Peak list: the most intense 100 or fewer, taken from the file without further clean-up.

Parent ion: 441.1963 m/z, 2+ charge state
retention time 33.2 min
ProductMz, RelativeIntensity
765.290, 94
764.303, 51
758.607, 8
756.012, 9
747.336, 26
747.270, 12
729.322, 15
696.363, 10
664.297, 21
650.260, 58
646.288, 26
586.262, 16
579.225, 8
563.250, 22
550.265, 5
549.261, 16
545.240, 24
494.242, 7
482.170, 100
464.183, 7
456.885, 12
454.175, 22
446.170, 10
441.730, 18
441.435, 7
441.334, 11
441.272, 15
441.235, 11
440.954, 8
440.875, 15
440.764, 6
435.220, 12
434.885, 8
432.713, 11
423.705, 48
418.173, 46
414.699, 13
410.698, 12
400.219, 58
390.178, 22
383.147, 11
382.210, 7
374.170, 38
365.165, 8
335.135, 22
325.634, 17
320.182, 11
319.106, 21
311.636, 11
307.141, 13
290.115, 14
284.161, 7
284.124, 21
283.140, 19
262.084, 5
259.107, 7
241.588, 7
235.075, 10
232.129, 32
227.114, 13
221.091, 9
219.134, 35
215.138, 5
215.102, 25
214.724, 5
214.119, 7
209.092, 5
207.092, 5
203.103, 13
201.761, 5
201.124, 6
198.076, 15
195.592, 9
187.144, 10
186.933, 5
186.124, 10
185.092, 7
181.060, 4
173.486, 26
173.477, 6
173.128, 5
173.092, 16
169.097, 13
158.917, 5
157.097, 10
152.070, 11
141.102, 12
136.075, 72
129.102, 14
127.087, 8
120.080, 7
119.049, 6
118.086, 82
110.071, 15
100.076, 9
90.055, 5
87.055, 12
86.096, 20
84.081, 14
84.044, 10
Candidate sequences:
1. YGGGM[+15.9949]PANV (0.99)
Modifications: oxidation on M5; Molecular formula: C37H56N10O13S; Theoretical neutral mass: 880.3749 Da; Intensity explained: 40%; Protein match: CDC42 small effector protein 2 (CDC42SE2, Q9NRR3); Residues: 66-74; Protein's organism: Homo sapiens; Order not shown by the fragments: Y1-G2
Ion assignments:
- 118.086: y1+
- 232.129: y2+
- 400.219: y4+
- 221.091: b2+
- 335.135: b4+
- 482.170: b5+
- 579.225: b6+
- 650.260: b7+
- 764.303: b8+
- 100.076: y1-H2O+
- 214.119: y2-H2O+
- 215.102: y2-NH3+
- 382.210: y4-H2O+
- 418.173: b5-CH4SO+
- 586.262: b7-CH4SO+
- 747.270: b8-NH3+
- 307.141: a4+
- 454.175: a5+
- 262.084: int GGM[+15.9949]
- 283.140: int PAN
- 319.106: int GGGM[+15.9949]
- 87.055: imm. N
- 136.075: imm. Y

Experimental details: The biological material was derived from Homo sapiens. Peptides analyzed as is, no protease digest. The experiment used Orbitrap Fusion as its mass spectrometer.